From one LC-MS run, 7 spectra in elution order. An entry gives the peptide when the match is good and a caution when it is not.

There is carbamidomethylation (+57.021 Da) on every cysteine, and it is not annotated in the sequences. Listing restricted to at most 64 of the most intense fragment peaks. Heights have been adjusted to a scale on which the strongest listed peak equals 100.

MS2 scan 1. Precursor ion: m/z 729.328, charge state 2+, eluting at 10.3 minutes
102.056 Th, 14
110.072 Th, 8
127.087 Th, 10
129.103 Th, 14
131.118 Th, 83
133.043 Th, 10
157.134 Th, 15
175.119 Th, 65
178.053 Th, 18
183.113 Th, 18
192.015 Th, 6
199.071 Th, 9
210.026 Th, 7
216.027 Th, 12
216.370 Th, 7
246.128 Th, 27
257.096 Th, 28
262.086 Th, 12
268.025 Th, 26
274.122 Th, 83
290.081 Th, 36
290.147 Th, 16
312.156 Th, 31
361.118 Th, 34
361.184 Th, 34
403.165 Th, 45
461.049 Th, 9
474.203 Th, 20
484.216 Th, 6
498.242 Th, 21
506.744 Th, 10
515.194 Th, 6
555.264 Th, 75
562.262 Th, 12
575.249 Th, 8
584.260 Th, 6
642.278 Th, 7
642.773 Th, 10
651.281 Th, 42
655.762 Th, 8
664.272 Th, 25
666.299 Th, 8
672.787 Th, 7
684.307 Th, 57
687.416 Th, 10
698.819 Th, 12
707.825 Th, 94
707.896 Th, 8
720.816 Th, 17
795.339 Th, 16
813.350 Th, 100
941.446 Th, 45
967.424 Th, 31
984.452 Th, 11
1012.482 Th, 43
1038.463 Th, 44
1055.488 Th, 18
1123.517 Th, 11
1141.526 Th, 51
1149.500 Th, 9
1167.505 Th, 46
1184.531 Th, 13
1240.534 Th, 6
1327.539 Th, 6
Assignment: LCEAK[Carbamyl]EEGHADR - 90%
Backbone bonds with an ion: 11 of 11
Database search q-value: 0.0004
From protein: Methylisocitrate lyase (prpB, A0A0S4KU05)
Peak labels:
E immonium	102.056
H immonium	110.072
C(cam) immonium	133.043
y1	175.119
a2	246.128
internal-CE-CO	262.086
b2	274.122
internal-CE	290.081
y2	290.147
internal-CEA	361.118
y3	361.184
b3	403.165
b4	474.203
y8-NH3++	484.216
y4	498.242
y5	555.264
y10-NH3++	584.260
b11++	642.278
y11-NH3++	664.272
y6-H2O	666.299
y11++	672.787
y6	684.307
parent-NH3++	720.816
y7-H2O	795.339
y7	813.350
y8-NH3	967.424
y8	984.452
y9-NH3	1038.463
y9	1055.488
y10-NH3	1167.505
y10	1184.531
y11-NH3	1327.539

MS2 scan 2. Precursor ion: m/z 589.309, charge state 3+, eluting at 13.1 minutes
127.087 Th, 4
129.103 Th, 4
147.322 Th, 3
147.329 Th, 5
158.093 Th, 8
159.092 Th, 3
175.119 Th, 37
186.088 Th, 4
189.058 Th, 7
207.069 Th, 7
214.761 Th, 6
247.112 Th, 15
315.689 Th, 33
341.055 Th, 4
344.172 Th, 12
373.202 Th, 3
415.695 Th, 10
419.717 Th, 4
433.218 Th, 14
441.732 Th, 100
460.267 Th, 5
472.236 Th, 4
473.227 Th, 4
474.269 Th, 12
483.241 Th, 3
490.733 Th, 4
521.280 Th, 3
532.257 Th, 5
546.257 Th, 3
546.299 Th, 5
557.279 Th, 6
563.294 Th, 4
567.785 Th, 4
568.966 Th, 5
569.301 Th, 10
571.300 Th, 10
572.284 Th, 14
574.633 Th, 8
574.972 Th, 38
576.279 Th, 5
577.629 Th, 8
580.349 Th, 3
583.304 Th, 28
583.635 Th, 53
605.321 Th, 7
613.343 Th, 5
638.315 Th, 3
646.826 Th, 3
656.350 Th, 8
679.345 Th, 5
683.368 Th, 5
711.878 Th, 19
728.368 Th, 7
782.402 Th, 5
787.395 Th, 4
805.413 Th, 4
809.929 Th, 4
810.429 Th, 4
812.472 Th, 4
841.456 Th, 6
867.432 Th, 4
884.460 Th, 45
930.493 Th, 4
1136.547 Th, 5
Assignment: [Carbamyl]-SGRGGVVIDHDRPTTR - 75%; alternatively something else - 25%
Peak labels:
y1-NH3	158.093
y1	175.119
y5++	315.689
b3	344.172
y6++	373.202
y7-NH3++	433.218
y7++	441.732
y4	474.269
y8-NH3++	490.733
b6	557.279
parent-H2O+++	583.304
parent-NH3+++	583.635
y10++	605.321
y5-NH3	613.343
b12-NH3++	638.315
b12++	646.826
b7	656.350
y12++	683.368
y13++	711.878
y6-NH3	728.368
b15-H2O++	787.395
y15-NH3++	809.929
y15-NH3++ iso1	810.429
b9-NH3	867.432
b9	884.460
b11	1136.547

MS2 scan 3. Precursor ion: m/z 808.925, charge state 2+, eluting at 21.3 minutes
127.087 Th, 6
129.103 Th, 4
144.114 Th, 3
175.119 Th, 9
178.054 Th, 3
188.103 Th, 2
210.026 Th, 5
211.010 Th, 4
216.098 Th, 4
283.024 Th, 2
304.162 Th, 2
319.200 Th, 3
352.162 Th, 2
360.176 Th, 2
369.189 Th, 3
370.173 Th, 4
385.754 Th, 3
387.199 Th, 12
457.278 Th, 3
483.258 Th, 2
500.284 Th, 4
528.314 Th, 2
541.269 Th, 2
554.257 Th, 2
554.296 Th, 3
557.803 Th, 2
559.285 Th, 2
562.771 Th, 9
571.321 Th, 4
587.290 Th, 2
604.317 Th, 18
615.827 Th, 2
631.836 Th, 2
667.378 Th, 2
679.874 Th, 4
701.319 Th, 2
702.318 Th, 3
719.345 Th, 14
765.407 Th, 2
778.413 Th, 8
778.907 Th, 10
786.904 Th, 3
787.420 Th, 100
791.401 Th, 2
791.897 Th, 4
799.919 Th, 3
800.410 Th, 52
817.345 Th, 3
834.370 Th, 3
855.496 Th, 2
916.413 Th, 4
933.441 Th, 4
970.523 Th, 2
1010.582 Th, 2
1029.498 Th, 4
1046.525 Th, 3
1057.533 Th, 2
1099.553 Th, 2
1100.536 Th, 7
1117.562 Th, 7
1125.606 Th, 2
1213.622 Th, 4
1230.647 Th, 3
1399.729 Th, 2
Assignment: NTK[Carbamyl]IAIVDDSGRER - 85%; alternatively [Carbamyl]-NTKIAIVDDSGRER - 5%
The fragments leave the site open.
Backbone bonds with an ion: 10 of 13
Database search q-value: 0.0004
From protein: DNA-directed RNA polymerase subunit beta' (rpoC, A0A0S4KU45)
Peak labels (first sequence):
y1	175.119
a2	188.103
b2	216.098
y2	304.162
b3-H2O	369.189
b3-NH3	370.173
b3	387.199
internal-TK[Carbamyl]IA	457.278
b4-NH3	483.258
b4	500.284
b5-NH3	554.296
y10++	559.285
b5	571.321
y5-NH3	587.290
y5	604.317
y11++	615.827
b6-NH3	667.378
y6-NH3	702.318
y6	719.345
parent-H2O++	799.919
parent-NH3++	800.410
y7-NH3	817.345
y7	834.370
y8-NH3	916.413
y8	933.441
y9-NH3	1029.498
y9	1046.525
y10-H2O	1099.553
y10	1117.562
y11-NH3	1213.622
y11	1230.647

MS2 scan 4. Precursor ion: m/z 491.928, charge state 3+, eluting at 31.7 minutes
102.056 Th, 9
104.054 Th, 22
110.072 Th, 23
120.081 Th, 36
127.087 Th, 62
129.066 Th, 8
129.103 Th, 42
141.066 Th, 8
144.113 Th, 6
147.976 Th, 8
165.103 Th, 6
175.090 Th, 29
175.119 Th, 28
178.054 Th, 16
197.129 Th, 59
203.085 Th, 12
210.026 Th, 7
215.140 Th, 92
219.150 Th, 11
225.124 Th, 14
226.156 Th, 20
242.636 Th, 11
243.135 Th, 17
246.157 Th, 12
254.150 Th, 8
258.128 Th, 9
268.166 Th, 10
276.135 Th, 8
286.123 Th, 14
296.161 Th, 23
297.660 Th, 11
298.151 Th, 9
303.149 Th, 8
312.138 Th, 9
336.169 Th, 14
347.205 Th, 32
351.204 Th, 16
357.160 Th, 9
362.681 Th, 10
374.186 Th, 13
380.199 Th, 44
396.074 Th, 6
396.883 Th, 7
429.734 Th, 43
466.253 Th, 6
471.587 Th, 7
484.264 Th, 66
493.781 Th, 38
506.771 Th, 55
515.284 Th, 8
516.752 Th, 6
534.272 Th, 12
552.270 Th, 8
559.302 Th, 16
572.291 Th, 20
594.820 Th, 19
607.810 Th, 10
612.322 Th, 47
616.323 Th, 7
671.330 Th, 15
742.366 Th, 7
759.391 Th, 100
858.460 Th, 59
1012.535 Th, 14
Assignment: ELAMK[Carbamyl]VFQHTAR - 75%; alternatively [Carbamyl]-ELAMKVFQHTAR - 10%; alternatively something else - 15%
The fragments leave the site open.
From protein: Bifunctional purine biosynthesis protein PurH (purH, A0A0S4KW79)
Peak labels (first sequence):
a1	102.056
M immonium	104.054
H immonium	110.072
F immonium	120.081
y3-H2O++	165.103
internal-AM-CO	175.090
y1	175.119
internal-AM	203.085
a2	215.140
b2-H2O	225.124
y4++	242.636
b2	243.135
y2	246.157
internal-FQ	276.135
b3-H2O	296.161
y5-H2O++	297.660
y5-NH3++	298.151
internal-MK[Carbamyl]	303.149
y3	347.205
internal-AMK[Carbamyl]	374.186
y6++	380.199
y7++	429.734
y4-H2O	466.253
y4	484.264
y8-NH3++	506.771
y8++	515.284
y9-NH3++	572.291
y10-NH3++	607.810
y5	612.322
y6-NH3	742.366
y6	759.391
y7	858.460
y8-NH3	1012.535

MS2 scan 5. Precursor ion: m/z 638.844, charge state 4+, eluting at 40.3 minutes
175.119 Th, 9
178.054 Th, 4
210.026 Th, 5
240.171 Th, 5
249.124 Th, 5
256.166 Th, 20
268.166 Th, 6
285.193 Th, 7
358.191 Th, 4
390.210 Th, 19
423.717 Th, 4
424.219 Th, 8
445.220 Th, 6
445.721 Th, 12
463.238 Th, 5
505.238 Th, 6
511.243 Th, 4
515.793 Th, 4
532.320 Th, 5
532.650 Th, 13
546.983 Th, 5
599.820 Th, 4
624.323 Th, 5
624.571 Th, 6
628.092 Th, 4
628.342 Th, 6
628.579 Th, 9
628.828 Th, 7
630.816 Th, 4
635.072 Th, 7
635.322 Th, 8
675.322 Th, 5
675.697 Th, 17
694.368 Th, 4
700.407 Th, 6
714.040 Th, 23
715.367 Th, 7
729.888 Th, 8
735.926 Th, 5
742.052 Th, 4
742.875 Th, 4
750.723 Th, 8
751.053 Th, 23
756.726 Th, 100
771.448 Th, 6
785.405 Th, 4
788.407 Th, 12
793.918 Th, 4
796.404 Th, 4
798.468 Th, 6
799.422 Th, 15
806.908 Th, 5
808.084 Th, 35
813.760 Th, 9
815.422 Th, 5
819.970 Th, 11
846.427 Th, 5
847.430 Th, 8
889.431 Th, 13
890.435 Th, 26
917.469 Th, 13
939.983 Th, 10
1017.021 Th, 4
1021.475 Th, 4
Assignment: [Carbamyl]-LKQDVLERLERPDTTPLDSQR - 45%; alternatively LK[Carbamyl]QDVLERLERPDTTPLDSQR - 45%; alternatively something else - 10%
The fragments leave the site open.
From protein: Putative general secretion pathway protein D (NITINOP_0218, A0A0S4KPV9)
Peak labels (first sequence):
y1	175.119
b2-NH3	268.166
b2	285.193
y6++	358.191
y3	390.210
y4	505.238
y20++++	599.820
y17+++	675.697
y18+++	714.040
b19+++	750.723
y19+++	756.726
y20+++	799.422
y8	917.469

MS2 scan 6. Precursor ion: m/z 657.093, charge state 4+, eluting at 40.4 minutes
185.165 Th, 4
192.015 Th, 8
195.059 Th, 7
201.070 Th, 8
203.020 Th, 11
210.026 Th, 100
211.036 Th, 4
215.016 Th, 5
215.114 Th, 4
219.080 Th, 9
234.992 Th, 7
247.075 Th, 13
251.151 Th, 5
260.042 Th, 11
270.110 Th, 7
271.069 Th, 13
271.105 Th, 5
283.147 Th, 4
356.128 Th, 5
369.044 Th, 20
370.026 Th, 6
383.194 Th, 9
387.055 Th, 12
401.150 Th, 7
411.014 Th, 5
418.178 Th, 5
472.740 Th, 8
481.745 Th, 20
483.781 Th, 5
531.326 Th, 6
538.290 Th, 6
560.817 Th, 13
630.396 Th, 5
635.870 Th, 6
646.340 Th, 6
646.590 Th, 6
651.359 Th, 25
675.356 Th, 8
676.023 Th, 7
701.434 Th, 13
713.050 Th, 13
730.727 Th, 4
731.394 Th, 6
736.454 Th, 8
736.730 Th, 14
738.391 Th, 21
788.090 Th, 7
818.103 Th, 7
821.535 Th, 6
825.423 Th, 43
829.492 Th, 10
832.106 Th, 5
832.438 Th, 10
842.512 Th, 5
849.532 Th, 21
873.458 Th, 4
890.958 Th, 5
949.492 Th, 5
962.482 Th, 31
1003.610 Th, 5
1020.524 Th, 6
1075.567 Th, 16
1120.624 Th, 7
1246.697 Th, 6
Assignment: MDK[Carbamyl]ALSRPAYNFILHSSPLHER - 85%; alternatively something else - 15%
Backbone bonds with an ion: 12 of 21
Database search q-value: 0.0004
From protein: Galactose-1-phosphate uridylyltransferase (galT, A0A0S4KP82)
Peak labels:
a2	219.080
b2	247.075
b3-NH3	401.150
b3	418.178
y8-H2O++	472.740
y8++	481.745
y9++	538.290
y16+++	646.340
y5	651.359
y17+++	675.356
y18+++	713.050
y19+++	736.730
y6	738.391
y7	825.423
y21+++	832.106
b14++	832.438
y15++	890.958
y8	962.482
y9	1075.567

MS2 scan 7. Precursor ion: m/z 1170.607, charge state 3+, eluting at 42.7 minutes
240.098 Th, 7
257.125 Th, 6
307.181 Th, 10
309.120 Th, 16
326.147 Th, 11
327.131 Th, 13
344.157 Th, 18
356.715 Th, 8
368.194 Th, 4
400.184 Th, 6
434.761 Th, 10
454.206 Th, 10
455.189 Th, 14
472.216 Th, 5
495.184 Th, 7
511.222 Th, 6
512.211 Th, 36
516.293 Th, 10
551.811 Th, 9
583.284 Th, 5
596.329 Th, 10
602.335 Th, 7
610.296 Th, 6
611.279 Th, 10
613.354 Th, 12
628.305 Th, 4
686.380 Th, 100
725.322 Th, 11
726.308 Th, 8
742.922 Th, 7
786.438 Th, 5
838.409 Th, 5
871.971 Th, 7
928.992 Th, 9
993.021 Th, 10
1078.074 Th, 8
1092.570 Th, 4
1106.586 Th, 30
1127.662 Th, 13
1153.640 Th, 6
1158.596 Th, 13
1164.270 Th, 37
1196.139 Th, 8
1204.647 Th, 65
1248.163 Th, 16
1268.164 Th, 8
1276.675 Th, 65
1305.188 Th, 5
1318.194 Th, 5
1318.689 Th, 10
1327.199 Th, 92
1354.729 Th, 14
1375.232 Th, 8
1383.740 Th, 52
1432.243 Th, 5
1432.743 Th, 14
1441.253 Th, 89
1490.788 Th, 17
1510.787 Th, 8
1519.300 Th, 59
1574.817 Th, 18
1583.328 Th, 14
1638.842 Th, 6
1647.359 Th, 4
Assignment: QSQQGVDITGSPVGGIQNGNSIPATAYGVVPANRR isolated at M+1 - 99%
Backbone bonds with an ion: 23 of 34
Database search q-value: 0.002
From protein: Putative Iron(III) dicitrate transport protein FecA (NITINOP_1884, A0A0S4KUJ1)
Peak labels:
internal-QQ	257.125
y5++	307.181
b3-H2O	326.147
b3-NH3	327.131
b3	344.157
y6++	356.715
internal-QGVD	400.184
y8++	434.761
b4-H2O	454.206
b4-NH3	455.189
b4	472.216
b5-H2O	511.222
b5-NH3	512.211
y10++	551.811
y5-NH3	596.329
y11++	602.335
b6-H2O	610.296
b6-NH3	611.279
y5	613.354
b6	628.305
y13++	686.380
b7-H2O	725.322
b7-NH3	726.308
y14++	742.922
y15++	786.438
b8-H2O	838.409
y17++	871.971
y18++	928.992
y19++	993.021
y21++	1078.074
y22++	1106.586
parent-H2O+++	1164.270
y24-NH3++	1196.139
y24++	1204.647
y25++	1248.163
y26-NH3++	1268.164
y26++	1276.675
y27-H2O++	1318.194
y27-NH3++	1318.689
y27++	1327.199
y13-NH3	1354.729
y28-NH3++	1375.232
y28++	1383.740
y29-H2O++	1432.243
y29-NH3++	1432.743
y29++	1441.253
y30++	1490.788
y31-NH3++	1510.787
y31++	1519.300
y32-NH3++	1574.817
y32++	1583.328
y33-NH3++	1638.842
y33++	1647.359

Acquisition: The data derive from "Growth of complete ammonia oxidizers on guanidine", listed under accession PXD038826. Derived from Candidatus Nitrospira inopinata. Cells lysed in urea/thiourea, reduced with DTT, alkylated with iodoacetamide, trypsin digested, desalted on C18 ZipTips; nanoLC-MS on Q Exactive HF, Orbitrap MS 350-1550 m/z at 120,000 resolution. Peptides were produced with trypsin as the protease. How were the spectra acquired? On Q Exactive HF, using HCD.